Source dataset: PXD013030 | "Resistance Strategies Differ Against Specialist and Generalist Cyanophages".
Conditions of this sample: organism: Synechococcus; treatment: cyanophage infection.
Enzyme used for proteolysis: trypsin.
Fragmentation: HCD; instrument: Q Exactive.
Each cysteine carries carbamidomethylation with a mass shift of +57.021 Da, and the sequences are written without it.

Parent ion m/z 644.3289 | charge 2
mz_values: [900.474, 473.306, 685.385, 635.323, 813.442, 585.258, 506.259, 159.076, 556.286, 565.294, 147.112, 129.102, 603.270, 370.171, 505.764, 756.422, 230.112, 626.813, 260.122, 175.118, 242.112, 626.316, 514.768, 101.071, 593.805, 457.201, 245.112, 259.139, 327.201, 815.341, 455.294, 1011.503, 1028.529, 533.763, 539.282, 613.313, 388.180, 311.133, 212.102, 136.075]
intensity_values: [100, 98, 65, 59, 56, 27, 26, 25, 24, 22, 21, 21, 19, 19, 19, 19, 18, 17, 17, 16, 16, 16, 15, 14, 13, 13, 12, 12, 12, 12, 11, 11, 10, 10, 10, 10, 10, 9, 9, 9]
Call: TGTQSGAPDPTKK, secure
Mods: none
Chemical formula: C53H90N16O21
Precursor error: -2.6 ppm
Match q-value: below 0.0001
Neutral mass: 1286.643 Da
Identified fragments: y1 at 147.11; y4 at 473.31; y6 at 685.39; y7 at 756.42; y8 at 813.44; y9 at 900.47; y10 at 1028.53; y10^2 at 514.77; y11^2 at 565.29; y12^2 at 593.81; b2 at 159.08; b3 at 260.12; b4 at 388.18; b7 at 603.27; b9 at 815.34; y1-H2O at 129.10; y4-H2O at 455.29; y10-NH3 at 1011.50; y10-H2O^2 at 505.76; y10-NH3^2 at 506.26; y11-H2O^2 at 556.29; b3-H2O at 242.11; b4-H2O at 370.17; b5-H2O at 457.20; b7-H2O at 585.26; precursor-H2O^2 at 635.32; int. TQ-H2O at 212.10; int. TQ at 230.11; int. PTK at 327.20; int. PDPTK at 539.28; imm Q at 101.07